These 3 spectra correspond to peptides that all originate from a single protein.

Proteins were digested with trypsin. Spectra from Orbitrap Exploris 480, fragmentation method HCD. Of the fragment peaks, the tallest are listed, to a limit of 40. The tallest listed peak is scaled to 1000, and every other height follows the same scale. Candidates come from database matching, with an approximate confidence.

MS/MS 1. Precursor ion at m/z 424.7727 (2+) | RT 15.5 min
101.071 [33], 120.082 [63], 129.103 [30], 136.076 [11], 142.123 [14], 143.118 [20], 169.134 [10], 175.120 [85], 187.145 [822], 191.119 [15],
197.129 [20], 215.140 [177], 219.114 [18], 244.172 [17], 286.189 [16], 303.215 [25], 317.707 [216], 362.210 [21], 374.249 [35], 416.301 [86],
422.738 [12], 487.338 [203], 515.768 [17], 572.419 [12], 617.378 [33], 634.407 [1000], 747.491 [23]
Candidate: TIFAIKR
Confidence: firm
Peak assignments: 175.120 y1; 303.215 y2; 416.301 y3; 487.338 y4; 244.172 y4 2+; 634.407 y5; 317.707 y5 2+; 747.491 y6; 374.249 y6 2+; 215.140 b2; 362.210 b3; 286.189 y2-NH3; 617.378 y5-NH3; 197.129 b2-H2O; 187.145 a2; 191.119 internal FA-CO; 219.114 internal FA; 120.082 immonium F

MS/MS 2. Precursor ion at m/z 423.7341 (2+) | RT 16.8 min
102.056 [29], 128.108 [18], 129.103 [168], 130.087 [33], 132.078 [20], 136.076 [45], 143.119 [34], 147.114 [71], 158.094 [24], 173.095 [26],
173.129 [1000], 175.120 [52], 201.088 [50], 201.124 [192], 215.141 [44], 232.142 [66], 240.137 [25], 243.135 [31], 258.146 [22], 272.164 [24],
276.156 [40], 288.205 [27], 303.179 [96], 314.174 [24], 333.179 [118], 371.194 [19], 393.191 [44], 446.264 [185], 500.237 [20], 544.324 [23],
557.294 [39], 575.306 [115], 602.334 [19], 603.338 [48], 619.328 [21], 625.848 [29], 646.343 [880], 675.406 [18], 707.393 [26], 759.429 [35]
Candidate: SLAELGEK
Confidence: firm
Peak assignments: 147.114 y1; 276.156 y2; 333.179 y3; 446.264 y4; 575.306 y5; 646.343 y6; 759.429 y7; 201.124 b2; 272.164 b3; 129.103 y1-H2O; 130.087 y1-NH3; 258.146 y2-H2O; 557.294 y5-H2O; 173.129 a2; 201.088 internal AE; 215.141 internal EL-CO; 243.135 internal EL; 314.174 internal LAE; 371.194 internal AELG; 102.056 immonium E

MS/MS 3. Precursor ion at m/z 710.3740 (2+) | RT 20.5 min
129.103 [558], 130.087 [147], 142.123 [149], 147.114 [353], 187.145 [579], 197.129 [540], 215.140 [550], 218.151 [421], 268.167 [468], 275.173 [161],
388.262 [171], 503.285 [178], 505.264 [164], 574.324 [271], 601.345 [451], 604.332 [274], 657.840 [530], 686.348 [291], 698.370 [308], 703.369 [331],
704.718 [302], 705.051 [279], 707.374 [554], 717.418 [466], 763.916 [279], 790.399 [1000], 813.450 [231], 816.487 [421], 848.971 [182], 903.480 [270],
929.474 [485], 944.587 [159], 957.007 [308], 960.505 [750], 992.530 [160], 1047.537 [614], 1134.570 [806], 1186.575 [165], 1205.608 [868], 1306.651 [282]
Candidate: ITASSGLSEADIQK
Confidence: firm
Peak assignments: 147.114 y1; 275.173 y2; 388.262 y3; 503.285 y4; 574.324 y5; 703.369 y6; 790.399 y7; 903.480 y8; 960.505 y9; 1047.537 y10; 1134.570 y11; 1205.608 y12; 1306.651 y13; 215.140 b2; 129.103 y1-H2O; 130.087 y1-NH3; 197.129 b2-H2O; 268.167 b3-H2O; 187.145 a2

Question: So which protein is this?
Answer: Chaperone protein DnaK (dnaK, A0A4P6HJ80, Solidesulfovibrio carbinolicus).

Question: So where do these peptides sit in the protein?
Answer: TIFAIKR (63-69), ITASSGLSEADIQK (494-507), SLAELGEK (542-549).

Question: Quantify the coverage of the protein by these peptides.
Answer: 29 out of 637 residues (5%).